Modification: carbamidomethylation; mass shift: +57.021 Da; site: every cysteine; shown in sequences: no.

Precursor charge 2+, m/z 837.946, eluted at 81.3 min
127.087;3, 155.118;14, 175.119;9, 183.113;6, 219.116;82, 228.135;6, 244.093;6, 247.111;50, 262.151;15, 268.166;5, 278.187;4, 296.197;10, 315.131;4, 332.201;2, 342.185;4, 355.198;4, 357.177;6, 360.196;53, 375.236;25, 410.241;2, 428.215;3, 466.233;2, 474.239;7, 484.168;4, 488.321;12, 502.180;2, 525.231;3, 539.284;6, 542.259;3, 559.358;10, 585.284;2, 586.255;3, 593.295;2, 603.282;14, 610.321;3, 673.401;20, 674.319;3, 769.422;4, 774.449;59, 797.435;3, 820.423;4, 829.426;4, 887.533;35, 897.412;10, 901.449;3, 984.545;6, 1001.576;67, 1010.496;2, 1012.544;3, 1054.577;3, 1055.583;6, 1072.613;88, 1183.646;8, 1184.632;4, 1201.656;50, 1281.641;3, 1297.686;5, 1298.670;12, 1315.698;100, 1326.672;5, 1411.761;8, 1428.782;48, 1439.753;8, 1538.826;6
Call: M(ox)VLNEANLTNAILSR [0.99]
Elemental formula: C70H123N21O24S
Monoisotopic mass: 1673.8771 Da
Bond coverage: 13 of 14
Order not shown by the fragments: M1-V2
Fragment matches: y1 at 175.119, b2-CH4SO at 183.113, a2 at 219.116, LN internal at 228.135, NE internal at 244.093, b2 at 247.111, y2 at 262.151, b3-CH4SO at 296.197, NEA internal at 315.131, a3 at 332.201, b3-H2O at 342.185, LNE internal at 357.177, b3 at 360.196, y3 at 375.236, b4-CH4SO at 410.241, LNEA internal at 428.215, b4 at 474.239, y4 at 488.321, b5-CH4SO at 539.284, y5 at 559.358, b5-NH3 at 586.255, b5 at 603.282, b6-CH4SO at 610.321, y6 at 673.401, b6 at 674.319, y7 at 774.449, y8 at 887.533, b8 at 901.449, y9-NH3 at 984.545, y9 at 1001.576, y10-NH3 at 1055.583, y10 at 1072.613, y11-H2O at 1183.646, y11-NH3 at 1184.632, y11 at 1201.656, y12-H2O at 1297.686, y12-NH3 at 1298.670, y12 at 1315.698, y13-NH3 at 1411.761, y13 at 1428.782

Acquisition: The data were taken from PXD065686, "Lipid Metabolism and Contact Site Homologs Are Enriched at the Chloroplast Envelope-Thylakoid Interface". The biological source of the sample is Lathyrus oleraceus. Sample conditions: material: chloroplast membrane fraction; extract: sucrose gradient membrane fraction, in-gel tryptic digest. Peptides were generated by digestion with trypsin. MS used: Orbitrap Eclipse.